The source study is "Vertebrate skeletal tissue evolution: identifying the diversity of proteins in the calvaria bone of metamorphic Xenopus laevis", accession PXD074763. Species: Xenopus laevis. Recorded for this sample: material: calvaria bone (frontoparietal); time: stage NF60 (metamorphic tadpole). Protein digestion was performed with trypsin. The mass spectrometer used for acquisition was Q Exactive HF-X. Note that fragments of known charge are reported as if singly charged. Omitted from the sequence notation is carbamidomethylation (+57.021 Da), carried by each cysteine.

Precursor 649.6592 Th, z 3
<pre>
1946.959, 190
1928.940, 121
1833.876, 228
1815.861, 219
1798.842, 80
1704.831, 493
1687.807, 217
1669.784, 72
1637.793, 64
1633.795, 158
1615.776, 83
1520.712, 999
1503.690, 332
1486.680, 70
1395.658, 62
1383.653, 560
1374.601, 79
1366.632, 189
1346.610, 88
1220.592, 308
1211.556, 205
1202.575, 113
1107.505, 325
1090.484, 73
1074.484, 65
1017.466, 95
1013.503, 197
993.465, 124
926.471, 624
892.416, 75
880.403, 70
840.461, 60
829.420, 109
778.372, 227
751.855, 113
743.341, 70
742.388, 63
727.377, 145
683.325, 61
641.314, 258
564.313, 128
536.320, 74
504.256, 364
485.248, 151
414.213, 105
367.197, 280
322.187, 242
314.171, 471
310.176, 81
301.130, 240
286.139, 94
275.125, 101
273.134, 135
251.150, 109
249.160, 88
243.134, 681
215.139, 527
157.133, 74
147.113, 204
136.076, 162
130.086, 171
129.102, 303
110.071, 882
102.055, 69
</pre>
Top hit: LEALHYINTNHHHGYK (prob. 0.99)
PTMs: none
Calculated monoisotopic mass: 1945.9547 Da
Cleavages seen: 15 of 15
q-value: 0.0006
Cleavage: one end was not made by the enzyme
Ions assigned: y1 (147.113), y2 (310.176), y3 (367.197), y4 (504.256), y5 (641.314), y6 (778.372), y7 (892.416), y8 (993.465), y9 (1107.505), y10 (1220.592), y11 (1383.653), y12 (1520.712), y13 (1633.795), y14 (1704.831), y15 (1833.876), b2 (243.134), b3 (314.171), b5 (564.313), b6 (727.377), b7 (840.461), b14 (1637.793), y1-H2O (129.102), y1-NH3 (130.086), y9-NH3 (1090.484), y10-H2O (1202.575), y11-NH3 (1366.632), y11-H2O++ (683.325), y12-NH3 (1503.690), y12-H2O++ (751.855), y13-H2O (1615.776), y14-NH3 (1687.807), y15-H2O (1815.861), a2 (215.139), a5 (536.320), p (1946.959), LH internal (251.150), HY-CO internal (273.134), HH internal (275.125), HY internal (301.130), ALH internal (322.187), LHY internal (414.213), ALHY internal (485.248), Imm-E (102.055), Imm-H (110.071), Imm-Y (136.076)